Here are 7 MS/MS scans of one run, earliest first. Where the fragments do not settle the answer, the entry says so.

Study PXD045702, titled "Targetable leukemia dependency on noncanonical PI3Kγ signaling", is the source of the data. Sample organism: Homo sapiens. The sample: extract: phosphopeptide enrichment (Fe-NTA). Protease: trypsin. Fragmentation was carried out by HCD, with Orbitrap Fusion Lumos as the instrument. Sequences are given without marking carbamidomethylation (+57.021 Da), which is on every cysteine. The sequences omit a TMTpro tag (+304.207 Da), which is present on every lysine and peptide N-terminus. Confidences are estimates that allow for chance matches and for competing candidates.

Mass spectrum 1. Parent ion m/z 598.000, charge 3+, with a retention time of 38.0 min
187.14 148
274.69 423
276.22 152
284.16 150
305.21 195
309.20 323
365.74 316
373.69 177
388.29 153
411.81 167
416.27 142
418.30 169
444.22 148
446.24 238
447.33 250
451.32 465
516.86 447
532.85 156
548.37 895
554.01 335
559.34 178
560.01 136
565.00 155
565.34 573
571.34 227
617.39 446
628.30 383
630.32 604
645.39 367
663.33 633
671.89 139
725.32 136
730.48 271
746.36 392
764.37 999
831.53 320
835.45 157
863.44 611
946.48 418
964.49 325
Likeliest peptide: unassigned

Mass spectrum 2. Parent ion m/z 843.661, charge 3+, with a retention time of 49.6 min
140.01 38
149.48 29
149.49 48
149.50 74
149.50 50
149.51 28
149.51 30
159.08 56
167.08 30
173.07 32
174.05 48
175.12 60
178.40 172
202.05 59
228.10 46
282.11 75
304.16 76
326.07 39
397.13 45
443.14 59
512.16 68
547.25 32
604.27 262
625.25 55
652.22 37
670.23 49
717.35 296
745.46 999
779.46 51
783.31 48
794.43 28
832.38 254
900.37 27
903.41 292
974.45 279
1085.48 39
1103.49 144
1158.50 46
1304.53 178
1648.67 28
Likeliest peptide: no peptide assigned

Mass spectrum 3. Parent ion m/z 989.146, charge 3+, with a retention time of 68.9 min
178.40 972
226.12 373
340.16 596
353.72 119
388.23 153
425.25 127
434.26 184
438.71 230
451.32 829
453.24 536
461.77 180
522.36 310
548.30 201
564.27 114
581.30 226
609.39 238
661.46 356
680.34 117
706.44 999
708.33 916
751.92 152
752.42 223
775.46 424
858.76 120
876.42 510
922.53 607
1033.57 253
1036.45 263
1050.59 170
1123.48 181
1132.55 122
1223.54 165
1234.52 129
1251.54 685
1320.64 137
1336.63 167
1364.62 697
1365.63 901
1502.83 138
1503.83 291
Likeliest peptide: no peptide assigned

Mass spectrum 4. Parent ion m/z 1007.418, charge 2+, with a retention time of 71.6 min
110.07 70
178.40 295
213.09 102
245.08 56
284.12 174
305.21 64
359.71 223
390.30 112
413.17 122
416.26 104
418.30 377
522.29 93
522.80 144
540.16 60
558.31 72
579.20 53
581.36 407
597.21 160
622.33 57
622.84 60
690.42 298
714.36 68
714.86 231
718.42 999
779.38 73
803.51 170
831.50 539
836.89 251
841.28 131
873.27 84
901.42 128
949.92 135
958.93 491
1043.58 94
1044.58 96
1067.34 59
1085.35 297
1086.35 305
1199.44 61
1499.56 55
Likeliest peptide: no confident match

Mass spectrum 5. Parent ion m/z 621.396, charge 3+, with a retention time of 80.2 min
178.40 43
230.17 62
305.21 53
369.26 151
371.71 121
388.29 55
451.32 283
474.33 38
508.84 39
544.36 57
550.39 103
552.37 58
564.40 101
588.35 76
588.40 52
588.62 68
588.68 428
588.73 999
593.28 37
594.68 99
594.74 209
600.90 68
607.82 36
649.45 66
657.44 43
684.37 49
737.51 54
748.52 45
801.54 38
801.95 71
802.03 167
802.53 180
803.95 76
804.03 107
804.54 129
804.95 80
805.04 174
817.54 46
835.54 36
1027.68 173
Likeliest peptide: KPLS[+79.9663]AIIK
Posterior probability: 95%
PTMs: phosphorylation on S4
Elemental formula: C65[13C]21H152N13[15N]6O22P
Monoisotopic mass: 1861.1624 Da
Explained intensity: 45%
Peak assignments: intact tag = 305.21, b1(2+) = 369.26, y1 = 451.32, b3(2+) = 474.33, b4-98(2+) = 508.84, b5-98(2+) = 544.36, y2 = 564.40, p-98(3+) = 588.73, b6-98(2+) = 600.90, b7-98(2+) = 657.44, b1 = 737.51, y4 = 748.52, b2-17 = 817.54, y7-98 = 1027.68

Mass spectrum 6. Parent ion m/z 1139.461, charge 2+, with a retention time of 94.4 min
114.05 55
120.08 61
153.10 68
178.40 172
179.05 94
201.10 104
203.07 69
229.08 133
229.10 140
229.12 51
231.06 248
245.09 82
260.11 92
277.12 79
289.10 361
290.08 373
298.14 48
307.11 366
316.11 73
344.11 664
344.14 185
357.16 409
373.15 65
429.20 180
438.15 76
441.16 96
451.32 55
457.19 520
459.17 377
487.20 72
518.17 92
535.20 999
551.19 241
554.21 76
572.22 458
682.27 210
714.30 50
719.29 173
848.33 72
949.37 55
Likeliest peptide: unknown

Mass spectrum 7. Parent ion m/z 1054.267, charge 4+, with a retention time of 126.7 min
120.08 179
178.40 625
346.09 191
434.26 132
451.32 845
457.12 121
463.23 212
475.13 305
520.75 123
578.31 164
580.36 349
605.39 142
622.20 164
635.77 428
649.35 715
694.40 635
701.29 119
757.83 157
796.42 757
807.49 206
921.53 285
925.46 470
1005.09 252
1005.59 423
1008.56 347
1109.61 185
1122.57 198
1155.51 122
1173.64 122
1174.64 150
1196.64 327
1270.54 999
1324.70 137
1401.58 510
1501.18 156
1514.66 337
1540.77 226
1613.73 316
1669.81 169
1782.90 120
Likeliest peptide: unknown
A peptide near this m/z would explain some peaks: EGSAFEDDDMLVSTTTSNLLLESEQSTSNLNEK (4+), giving y1 = 451.32, b3 = 578.31, y2 = 580.36, b4 = 649.35, y3 = 694.40, b5 = 796.42, y4 = 807.49, y5 = 921.53, b6 = 925.46, y6 = 1008.56, y7 = 1109.61, b8 = 1155.51, y8 = 1196.64, b9 = 1270.54, y9 = 1324.70, b10 = 1401.58, b11 = 1514.66, y11 = 1540.77, b12 = 1613.73, y12 = 1669.81, y13 = 1782.90